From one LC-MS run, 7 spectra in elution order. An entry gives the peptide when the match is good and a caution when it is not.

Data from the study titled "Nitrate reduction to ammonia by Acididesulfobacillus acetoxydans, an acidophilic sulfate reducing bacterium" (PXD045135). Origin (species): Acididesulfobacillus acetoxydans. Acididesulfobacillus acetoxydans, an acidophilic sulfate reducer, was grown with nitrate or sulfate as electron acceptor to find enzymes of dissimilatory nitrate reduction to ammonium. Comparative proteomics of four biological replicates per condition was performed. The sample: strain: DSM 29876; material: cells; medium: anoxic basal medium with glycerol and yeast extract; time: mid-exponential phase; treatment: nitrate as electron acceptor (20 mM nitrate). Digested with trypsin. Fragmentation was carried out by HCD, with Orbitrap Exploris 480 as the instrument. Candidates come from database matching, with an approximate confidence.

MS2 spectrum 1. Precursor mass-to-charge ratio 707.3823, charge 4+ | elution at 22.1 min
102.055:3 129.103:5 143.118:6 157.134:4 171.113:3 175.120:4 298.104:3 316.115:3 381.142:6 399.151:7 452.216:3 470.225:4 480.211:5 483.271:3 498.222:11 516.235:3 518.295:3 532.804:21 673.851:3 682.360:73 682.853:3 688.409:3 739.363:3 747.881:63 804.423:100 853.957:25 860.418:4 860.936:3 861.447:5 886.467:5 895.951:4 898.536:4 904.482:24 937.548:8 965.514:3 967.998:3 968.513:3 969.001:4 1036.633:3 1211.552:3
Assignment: GIVVREPSVVAMDM(+15.99)DNKAPLAVGDKAK
How sure: 45%
Next best: GIVVREPSVVAM(+15.99)DMDNKAPLAVGDKAK (confidence 45%)
The peaks do not settle the modification site.
Protein: Cell shape-determining protein MreB (mreB, A0A8S0W1K4)
Measured neutral mass: 2825.500 Da
Labelled peaks for the first candidate: imm E (102.055) | y1-H2O (129.103) | a2 (143.118) | b2 (171.113) | y5 (518.295) | y7 (688.409) | y16²⁺ (860.418) | y17²⁺ (895.951) | y9 (898.536) | b9 (937.548) | b10 (1036.633)

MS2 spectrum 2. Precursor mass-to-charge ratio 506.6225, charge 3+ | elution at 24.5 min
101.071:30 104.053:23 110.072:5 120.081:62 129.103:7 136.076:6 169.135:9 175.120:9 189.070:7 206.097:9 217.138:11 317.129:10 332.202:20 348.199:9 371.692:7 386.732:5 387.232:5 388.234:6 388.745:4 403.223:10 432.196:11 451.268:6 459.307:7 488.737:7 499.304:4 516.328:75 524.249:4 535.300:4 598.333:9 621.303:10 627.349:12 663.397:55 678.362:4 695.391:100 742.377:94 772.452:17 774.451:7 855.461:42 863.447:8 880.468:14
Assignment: LREIDDLFGGRVK
How sure: 90%
Next best: -
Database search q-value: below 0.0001
Protein: Alanine dehydrogenase (DEACI_2540, A0A8S0WGR0)
Measured neutral mass: 1516.846 Da
Labelled peaks: imm F (120.081) | y1-H2O (129.103) | y6²⁺ (332.202) | b6²⁺ (371.692) | y7²⁺ (388.745) | y4 (459.307) | y5-NH3 (499.304) | y5 (516.328) | b5 (627.349) | y6 (663.397) | b6 (742.377) | b7 (855.461)
Probably co-isolated: MGQPFYLR, charge 2, m/z 506.26; its peaks: y1 (175.120) | b2 (189.070) | b3 (317.129) | y3 (451.268) | y5 (695.391) | y7 (880.468)

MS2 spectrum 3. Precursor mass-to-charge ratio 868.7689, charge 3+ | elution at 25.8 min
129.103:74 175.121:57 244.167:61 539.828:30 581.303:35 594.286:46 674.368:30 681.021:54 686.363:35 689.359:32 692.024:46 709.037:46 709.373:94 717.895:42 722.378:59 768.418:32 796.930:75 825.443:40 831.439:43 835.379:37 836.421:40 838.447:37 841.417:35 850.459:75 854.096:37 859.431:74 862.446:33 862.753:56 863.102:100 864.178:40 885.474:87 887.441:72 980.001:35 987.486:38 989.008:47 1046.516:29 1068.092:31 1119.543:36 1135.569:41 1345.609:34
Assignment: YWVDRDGLRPLTGEDSLPTGNSR
How sure: 90%
Next best: -
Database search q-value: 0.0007
Protein: CorA-like Mg2+ transporter protein (DEACI_2564, A0A8S0W3W7)
Measured neutral mass: 2603.285 Da
Labelled peaks: y1 (175.121) | b9²⁺ (581.303) | b11²⁺ (686.363) | y14²⁺ (722.378) | y8 (831.439) | b6 (835.379) | precursor-H2O³⁺ (862.753) | precursor-NH3³⁺ (863.102) | y17²⁺ (885.474) | b15²⁺ (887.441) | b17²⁺ (987.486) | y21-NH3²⁺ (1119.543)

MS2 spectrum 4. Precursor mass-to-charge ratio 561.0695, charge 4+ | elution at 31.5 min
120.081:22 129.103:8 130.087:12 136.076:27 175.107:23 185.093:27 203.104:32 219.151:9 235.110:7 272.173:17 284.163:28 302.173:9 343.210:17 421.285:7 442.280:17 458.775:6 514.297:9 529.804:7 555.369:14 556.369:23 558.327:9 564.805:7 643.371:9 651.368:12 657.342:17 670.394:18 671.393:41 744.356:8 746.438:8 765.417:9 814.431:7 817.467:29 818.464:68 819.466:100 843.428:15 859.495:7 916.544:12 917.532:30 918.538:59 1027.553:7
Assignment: SGGIEKGDVLAVAQVAGIMAAKR
How sure: 90%
Next best: -
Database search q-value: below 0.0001
Protein: Cyclic pyranopterin monophosphate synthase (moaC, A0A8S0WX52)
Measured neutral mass: 2240.249 Da
Labelled peaks: y9²⁺ (458.775) | y10-NH3²⁺ (514.297) | y11²⁺ (558.327) | y13²⁺ (643.371) | b8 (744.356) | y7 (746.438) | y8 (817.467) | b9 (843.428) | y9 (916.544) | b11 (1027.553)
Probably co-isolated: TTVFDLVAPR, charge 2, m/z 559.82; its peaks: b2 (203.104) | y2 (272.173) | b3 (302.173) | y3 (343.210) | y4 (442.280) | y6 (670.394)

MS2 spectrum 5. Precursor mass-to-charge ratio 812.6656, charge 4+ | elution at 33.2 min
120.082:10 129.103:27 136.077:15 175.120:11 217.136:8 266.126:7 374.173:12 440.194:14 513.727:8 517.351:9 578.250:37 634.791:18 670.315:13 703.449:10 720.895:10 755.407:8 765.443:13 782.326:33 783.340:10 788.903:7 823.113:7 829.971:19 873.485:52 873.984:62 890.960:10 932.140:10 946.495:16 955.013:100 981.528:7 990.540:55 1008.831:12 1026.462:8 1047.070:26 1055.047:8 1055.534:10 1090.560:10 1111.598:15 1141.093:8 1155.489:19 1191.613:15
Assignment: AQMHQGEPFELAYSEIQRETGAASVTLKR
How sure: 90%
Next best: -
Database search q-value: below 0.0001
Protein: Uncharacterized protein (DEACI_1926, A0A8S0WFQ9)
Measured neutral mass: 3246.633 Da
Labelled peaks: imm F (120.082) | imm Y (136.077) | y1 (175.120) | int. HQ (266.126) | int. EPF (374.173) | b8²⁺ (440.194) | b9²⁺ (513.727) | y4 (517.351) | b10²⁺ (578.250) | b11²⁺ (634.791) | b12²⁺ (670.315) | y6 (703.449) | y14²⁺ (765.443) | b7 (782.326) | y15²⁺ (829.971) | y16²⁺ (873.485) | y16²⁺ iso1 (873.984) | y17-NH3²⁺ (946.495) | y17²⁺ (955.013) | y18-H2O²⁺ (981.528) | y18²⁺ (990.540) | b9 (1026.462) | y19²⁺ (1047.070) | y20²⁺ (1111.598) | b10 (1155.489)

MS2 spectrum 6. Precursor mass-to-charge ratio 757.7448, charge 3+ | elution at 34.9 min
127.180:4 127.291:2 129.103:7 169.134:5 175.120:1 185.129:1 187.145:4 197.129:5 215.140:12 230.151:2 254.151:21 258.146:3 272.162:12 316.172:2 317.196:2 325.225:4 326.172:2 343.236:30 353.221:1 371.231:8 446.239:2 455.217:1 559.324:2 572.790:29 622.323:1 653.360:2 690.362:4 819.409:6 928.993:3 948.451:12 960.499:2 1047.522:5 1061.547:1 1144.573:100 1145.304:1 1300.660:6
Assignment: IAMVPMANLGLVTPEGSWTKR
How sure: 90%
Next best: -
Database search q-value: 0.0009
Protein: NADH oxidase (DEACI_0915, A0A8S0VW01)
Measured neutral mass: 2270.213 Da
Labelled peaks: y1 (175.120) | b2 (185.129) | b3 (316.172) | y17²⁺ (928.993) | y8 (960.499) | y9 (1061.547)
Probably co-isolated: LTGVPVEEMLEAAR, charge 2, m/z 757.90; its peaks: b2 (215.140) | b3 (272.162) | y3 (317.196) | b4 (371.231) | y4 (446.239) | y5 (559.324) | y6 (690.362) | y7 (819.409) | y8 (948.451) | y9 (1047.522) | y10 (1144.573) | y12 (1300.660)

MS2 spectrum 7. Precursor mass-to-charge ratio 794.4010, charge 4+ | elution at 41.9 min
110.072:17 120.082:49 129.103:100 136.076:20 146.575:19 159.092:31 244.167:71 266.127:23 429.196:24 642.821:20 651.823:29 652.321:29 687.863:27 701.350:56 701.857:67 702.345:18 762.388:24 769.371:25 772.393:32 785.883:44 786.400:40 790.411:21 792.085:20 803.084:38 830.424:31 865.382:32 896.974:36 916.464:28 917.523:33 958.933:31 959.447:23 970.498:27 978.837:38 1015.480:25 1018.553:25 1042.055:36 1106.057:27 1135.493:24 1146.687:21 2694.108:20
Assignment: GAHYKPDYPERDDANWLKTTLATWTPK
How sure: 90%
Next best: -
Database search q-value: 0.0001
Protein: succinate dehydrogenase (DEACI_2530, A0A8S0X5Q6)
Measured neutral mass: 3173.575 Da
Labelled peaks: imm H (110.072) | y1-H2O (129.103) | imm Y (136.076) | imm W (159.092) | y2 (244.167) | b3 (266.127) | b4 (429.196) | y25⁴⁺ (762.388) | b7 (769.371) | b15²⁺ (865.382) | y8 (917.523) | y24³⁺ (970.498) | y9 (1018.553)